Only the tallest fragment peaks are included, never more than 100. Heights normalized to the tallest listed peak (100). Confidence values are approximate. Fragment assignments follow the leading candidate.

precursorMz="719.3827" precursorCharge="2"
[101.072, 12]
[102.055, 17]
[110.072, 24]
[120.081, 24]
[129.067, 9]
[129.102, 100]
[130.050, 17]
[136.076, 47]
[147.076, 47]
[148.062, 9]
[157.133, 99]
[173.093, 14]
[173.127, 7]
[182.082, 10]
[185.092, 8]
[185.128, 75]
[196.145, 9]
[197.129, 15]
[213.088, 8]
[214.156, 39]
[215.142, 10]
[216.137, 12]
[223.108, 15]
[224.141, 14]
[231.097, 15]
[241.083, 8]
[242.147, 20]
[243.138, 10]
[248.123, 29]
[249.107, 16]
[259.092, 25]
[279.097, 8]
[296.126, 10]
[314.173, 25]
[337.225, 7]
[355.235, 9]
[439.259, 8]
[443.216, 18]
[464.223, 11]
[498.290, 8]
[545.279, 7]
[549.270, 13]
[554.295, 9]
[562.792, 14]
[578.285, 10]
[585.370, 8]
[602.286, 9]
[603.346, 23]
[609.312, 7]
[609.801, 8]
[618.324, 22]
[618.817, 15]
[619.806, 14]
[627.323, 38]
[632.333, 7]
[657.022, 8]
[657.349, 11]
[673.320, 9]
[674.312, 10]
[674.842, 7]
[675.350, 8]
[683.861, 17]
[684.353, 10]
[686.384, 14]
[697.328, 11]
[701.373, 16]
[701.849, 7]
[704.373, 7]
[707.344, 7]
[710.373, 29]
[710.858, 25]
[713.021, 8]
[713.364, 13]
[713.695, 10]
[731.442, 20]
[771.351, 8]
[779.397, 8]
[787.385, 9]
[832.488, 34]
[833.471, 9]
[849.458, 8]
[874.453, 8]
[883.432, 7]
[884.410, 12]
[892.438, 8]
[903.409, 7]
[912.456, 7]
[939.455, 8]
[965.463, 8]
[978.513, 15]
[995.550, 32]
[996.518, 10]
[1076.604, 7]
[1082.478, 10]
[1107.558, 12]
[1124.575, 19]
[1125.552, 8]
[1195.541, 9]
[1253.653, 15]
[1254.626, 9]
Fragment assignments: immonium Q at 101.072, immonium E at 102.055, y1-H2O at 129.067, y1-NH3 at 130.050, immonium Y at 136.076, y1 at 147.076, a2 at 157.133, b2 at 185.128, y2-NH3 at 231.097, int(EE-H2O) at 241.083, y2 at 248.123, int(EE) at 259.092, b3 at 314.173, b4 at 443.216, y9-NH3^2+ at 554.295, y9^2+ at 562.792, y5 at 603.346, y10-H2O^2+ at 618.324, y10-NH3^2+ at 618.817, y10^2+ at 627.323, y11-NH3^2+ at 675.350, y11^2+ at 683.861, p-H2O^2+ at 710.373, p-NH3^2+ at 710.858, y6 at 731.442, y7 at 832.488, y8-NH3 at 978.513, y8 at 995.550, b9 at 1076.604, y9-NH3 at 1107.558, y9 at 1124.575, y10 at 1253.653
Suggested sequence: ALEEYTKKLNTQ (confidence 99%)
Chemical formula: C63H104N16O22
Theoretical neutral mass: 1436.7511 Da
Measured neutral mass: 1436.751 Da
Residues the ladder does not order: K8-L9

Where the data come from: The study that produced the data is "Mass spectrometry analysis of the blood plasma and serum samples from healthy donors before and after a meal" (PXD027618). Species of origin: Homo sapiens. Sample conditions: material: blood serum; clinical group: healthy; extract: endogenous peptides (below 10 kDa ultrafiltrate, C18 desalted). Protease: none. For these measurements the instrument was Q Exactive HF.